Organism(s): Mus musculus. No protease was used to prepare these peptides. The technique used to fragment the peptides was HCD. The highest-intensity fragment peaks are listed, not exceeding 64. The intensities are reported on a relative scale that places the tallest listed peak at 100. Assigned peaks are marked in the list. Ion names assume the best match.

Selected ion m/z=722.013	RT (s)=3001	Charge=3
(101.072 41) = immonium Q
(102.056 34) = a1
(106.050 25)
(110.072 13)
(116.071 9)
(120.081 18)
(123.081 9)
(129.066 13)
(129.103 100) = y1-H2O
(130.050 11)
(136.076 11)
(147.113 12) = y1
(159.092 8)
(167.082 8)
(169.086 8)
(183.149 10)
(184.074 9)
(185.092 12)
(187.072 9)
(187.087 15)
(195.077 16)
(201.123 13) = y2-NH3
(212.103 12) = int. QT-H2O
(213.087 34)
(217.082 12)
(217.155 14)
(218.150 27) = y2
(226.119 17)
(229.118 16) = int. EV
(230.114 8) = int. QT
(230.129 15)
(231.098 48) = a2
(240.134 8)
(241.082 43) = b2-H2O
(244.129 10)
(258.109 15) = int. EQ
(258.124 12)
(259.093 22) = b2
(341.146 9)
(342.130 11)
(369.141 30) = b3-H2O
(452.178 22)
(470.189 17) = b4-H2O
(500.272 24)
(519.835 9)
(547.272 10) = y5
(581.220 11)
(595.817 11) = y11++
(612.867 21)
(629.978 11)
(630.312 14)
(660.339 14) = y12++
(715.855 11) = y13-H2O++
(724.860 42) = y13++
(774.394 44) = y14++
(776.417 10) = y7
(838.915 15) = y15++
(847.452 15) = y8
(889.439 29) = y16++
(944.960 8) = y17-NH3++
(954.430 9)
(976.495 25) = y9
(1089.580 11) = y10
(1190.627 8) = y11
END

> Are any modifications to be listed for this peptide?
Modifications to report: none.

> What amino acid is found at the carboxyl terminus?
That is lysine (K).

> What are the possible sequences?
EEQTEVEETIEATKAEEAK
Chance of being right: 99%
Other candidates: none close

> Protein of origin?
Neurofilament light polypeptide (Nefl, P08551), residues 450 to 468.

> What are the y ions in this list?
y1, y2, y5, y7, y8, y9, y10, y11, y12, y13, y14, y15 and y16.